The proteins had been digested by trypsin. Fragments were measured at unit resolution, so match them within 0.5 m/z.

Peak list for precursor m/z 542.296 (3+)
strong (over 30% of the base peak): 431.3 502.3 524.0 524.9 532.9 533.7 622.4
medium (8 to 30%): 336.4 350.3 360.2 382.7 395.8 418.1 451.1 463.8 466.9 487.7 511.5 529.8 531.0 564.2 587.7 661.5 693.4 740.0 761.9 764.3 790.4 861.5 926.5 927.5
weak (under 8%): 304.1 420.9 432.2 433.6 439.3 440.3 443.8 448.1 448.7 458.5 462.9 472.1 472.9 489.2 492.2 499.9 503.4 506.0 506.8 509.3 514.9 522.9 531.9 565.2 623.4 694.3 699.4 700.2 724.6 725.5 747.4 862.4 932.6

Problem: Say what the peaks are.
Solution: 304.1 y2 +ER, 451.1 y3 +M[Oxidation], 564.2 y4 +L, 693.4 y5 +E, 764.3 y6 +A, 382.7 y6^2, 418.1 y7^2 +A, 502.3 y9^2 +PA, 509.3 b5, 622.4 b6 +L, 360.2 b7^2 +P, 790.4 b8 +A, 395.8 b8^2, 861.5 b9 +A, 431.3 b9^2, 932.6 b10 +A, 466.9 b10^2, 587.7 b12^2 +EL, 661.5 b13^2 +M[Oxidation], 492.2 b5-17, 565.2 y4 M+1, 623.4 b6 M+1, 694.3 y5 M+1, 862.4 b9 M+1

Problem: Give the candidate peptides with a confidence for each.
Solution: PVLAQLPAAAELM[Oxidation]ER
Confidence: 99%